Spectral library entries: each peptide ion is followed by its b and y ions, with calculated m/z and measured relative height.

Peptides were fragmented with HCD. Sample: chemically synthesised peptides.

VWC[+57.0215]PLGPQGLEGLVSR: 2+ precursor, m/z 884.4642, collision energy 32
175.119 4 y1
262.151 9 y2
286.155 50 b2
361.219 6 y3
446.186 22 b3
528.296 10 y10++
531.325 16 y5
556.807 9 y11++
613.349 4 y12++
656.323 2 b5
660.367 11 y6
661.875 41 y13++
713.344 4 b6
741.890 27 y14++
773.452 4 y7
830.473 19 y8
958.532 5 y9
1055.584 46 y10
1112.606 69 y11
1225.690 10 y12
1322.743 100 y13
1482.773 13 y14

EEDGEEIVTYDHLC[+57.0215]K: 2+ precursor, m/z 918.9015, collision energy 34
147.113 5 y1
259.092 28 b2
307.143 39 y2
420.228 13 y3
431.141 36 b4
468.716 8 y7++
557.286 45 y4
672.313 15 y5
689.226 10 b6
835.377 35 y6
936.424 80 y7
1035.493 100 y8
1148.577 14 y9
1277.620 16 y10

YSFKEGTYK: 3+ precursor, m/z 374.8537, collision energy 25
147.113 9 y1
251.103 5 b2
310.176 6 y2
363.195 16 y6++
411.224 2 y3
436.729 35 y7++
468.245 12 y4
480.245 100 y8++
597.288 30 y5
725.383 34 y6
813.378 3 b7
872.451 2 y7

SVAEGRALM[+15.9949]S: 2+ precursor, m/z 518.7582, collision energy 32
187.108 44 b2
253.085 7 y2
258.145 9 b3
425.708 2 y8++
593.308 2 y5
600.310 2 b6
650.329 25 y6
671.347 3 b7
779.372 25 y7
784.431 9 b8
850.409 100 y8

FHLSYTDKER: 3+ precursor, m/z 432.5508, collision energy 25
175.119 6 y1
216.632 9 y3++
274.145 5 y4++
285.135 57 b2
304.162 10 y2
324.669 7 y5++
398.219 10 b3
406.201 15 y6++
432.257 26 y3
449.717 37 y7++
485.251 5 b4
506.259 100 y8++
547.283 22 y4
574.788 27 y9++
648.331 16 y5
811.394 7 y6
864.389 2 b7
898.427 9 y7

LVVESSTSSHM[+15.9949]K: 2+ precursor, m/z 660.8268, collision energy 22
147.113 3 y1
213.160 43 b2
294.148 10 y2
312.228 15 b3
431.207 3 y3
441.271 10 b4
505.216 7 y9++
518.239 6 y4
528.303 2 b5
554.751 100 y10++
604.285 11 y11++
605.271 8 y5
706.319 6 y6
793.351 15 y7
880.383 29 y8
1009.425 33 y9
1027.505 6 b10
1108.494 37 y10
1174.541 5 b11

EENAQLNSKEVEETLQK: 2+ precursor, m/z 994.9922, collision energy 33
147.113 48 y1
259.092 89 b2
275.171 91 y2
373.135 100 b3
388.255 59 y3
444.173 76 b4
489.303 54 y4
618.346 63 y5
652.838 13 y11++
685.315 33 b6
686.323 9 b12++
747.388 57 y6
773.410 11 y13++
799.358 11 b7
808.928 22 y14++
846.457 48 y7
857.910 7 b15++
865.950 24 y15++
886.390 9 b8
975.499 59 y8
1014.485 9 b9
1103.594 30 y9
1143.528 33 b10
1190.626 57 y10
1242.596 22 b11
1304.669 91 y11
1371.639 13 b12
1417.753 70 y12
1545.812 20 y13
1616.849 7 y14

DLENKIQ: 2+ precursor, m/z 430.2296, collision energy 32
147.076 100 y1
229.118 4 b2
260.160 9 y2
358.161 3 b3
600.299 21 b5
713.383 12 b6

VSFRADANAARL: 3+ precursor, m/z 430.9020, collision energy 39
132.102 21 y1
187.108 18 b2
288.203 13 y2
359.240 34 y3
430.277 45 y4
479.265 13 y9++
544.320 24 y5
552.799 26 y10++
561.314 5 b5
596.315 100 y11++
615.357 47 y6
676.341 34 b6
730.384 24 y7
747.378 8 b7
801.421 37 y8

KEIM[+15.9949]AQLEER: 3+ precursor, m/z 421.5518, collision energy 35
175.119 44 y1
258.145 7 b2
259.636 42 b4++
273.648 3 y4++
295.154 5 b5++
304.162 73 y2
371.229 93 b3
433.204 78 y3
518.264 37 b4
546.288 100 y4
589.301 17 b5
674.347 14 y5
717.360 8 b6
745.384 10 y6

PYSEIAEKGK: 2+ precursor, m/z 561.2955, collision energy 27
147.113 7 y1
204.134 12 y2
261.123 43 b2
332.229 11 y3
348.155 12 b3
431.237 3 y8++
461.272 6 y4
477.198 15 b4
512.769 11 y9++
532.309 19 y5
590.282 8 b5
645.393 18 y6
661.319 4 b6
774.436 12 y7
790.362 6 b7
861.468 100 y8
918.457 5 b8
975.478 3 b9
1024.531 31 y9